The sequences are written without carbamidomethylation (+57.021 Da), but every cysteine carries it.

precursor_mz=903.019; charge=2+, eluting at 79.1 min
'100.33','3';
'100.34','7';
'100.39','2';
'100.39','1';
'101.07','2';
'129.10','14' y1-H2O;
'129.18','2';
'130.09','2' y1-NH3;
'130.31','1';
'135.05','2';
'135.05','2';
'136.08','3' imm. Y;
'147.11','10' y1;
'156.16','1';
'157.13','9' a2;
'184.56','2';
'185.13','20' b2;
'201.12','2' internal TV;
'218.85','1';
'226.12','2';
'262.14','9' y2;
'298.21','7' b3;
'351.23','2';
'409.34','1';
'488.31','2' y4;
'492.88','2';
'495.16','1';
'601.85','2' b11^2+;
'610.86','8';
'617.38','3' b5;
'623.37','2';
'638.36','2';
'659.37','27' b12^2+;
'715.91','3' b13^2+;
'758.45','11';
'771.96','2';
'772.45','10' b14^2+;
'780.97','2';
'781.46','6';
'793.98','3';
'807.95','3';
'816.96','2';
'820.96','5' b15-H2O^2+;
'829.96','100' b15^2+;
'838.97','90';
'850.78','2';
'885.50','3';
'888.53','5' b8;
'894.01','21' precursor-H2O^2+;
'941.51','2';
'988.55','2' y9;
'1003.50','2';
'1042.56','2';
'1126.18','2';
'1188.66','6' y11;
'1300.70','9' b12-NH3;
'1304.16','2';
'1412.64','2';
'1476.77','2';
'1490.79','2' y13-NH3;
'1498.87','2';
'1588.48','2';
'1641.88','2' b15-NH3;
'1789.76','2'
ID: ALLYRTVATGRDIIDK [almost certain, 99%]
Modified residues: none | Intensity explained: 59% | Bonds covered: 10 of 15 | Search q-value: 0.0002 | Protein: Unconventional myosin-Id (Myo1d, Q5SYD0) | Order taken from the database: A1-L2, Y4-R5, T6-V7, T9-R11

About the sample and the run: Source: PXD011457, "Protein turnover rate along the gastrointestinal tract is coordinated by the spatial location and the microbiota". The sample comes from Mus musculus. The sample: fraction: SAX fraction pH 11. The enzyme used for digestion was trypsin. Acquired with HCD fragmentation.